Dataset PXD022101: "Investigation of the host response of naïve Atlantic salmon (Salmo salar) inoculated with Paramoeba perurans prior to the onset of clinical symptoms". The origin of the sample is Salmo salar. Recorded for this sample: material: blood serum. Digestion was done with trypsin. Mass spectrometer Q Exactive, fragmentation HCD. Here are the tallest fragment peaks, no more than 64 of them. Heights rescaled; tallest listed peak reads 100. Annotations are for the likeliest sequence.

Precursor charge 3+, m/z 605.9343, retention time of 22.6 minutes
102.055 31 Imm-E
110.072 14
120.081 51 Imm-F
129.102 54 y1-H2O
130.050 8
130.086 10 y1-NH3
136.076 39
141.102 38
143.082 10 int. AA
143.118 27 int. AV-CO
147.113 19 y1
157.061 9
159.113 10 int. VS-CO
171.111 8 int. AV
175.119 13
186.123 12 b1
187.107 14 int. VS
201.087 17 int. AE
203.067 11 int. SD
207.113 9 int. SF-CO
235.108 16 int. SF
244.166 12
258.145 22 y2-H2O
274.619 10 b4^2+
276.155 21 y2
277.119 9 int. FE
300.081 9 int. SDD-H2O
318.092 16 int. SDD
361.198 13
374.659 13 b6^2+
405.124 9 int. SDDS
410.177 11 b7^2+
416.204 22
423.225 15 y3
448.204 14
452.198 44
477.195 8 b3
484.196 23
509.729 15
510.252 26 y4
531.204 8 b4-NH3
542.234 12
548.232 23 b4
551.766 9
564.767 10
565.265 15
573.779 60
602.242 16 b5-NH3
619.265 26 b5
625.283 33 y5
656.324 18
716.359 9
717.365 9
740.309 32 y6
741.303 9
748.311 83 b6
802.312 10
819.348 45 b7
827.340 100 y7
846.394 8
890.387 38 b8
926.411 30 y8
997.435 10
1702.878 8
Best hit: [+57.0215]-KMC[+57.0215]AAEAAVSDDSFEK (confidence 65%); K[+57.0215]MC[+57.0215]AAEAAVSDDSFEK (confidence 25%)
Localization is not certain.
Protein match: Albumin 1 (alb1, P21848)
Measured neutral mass: 1814.781 Da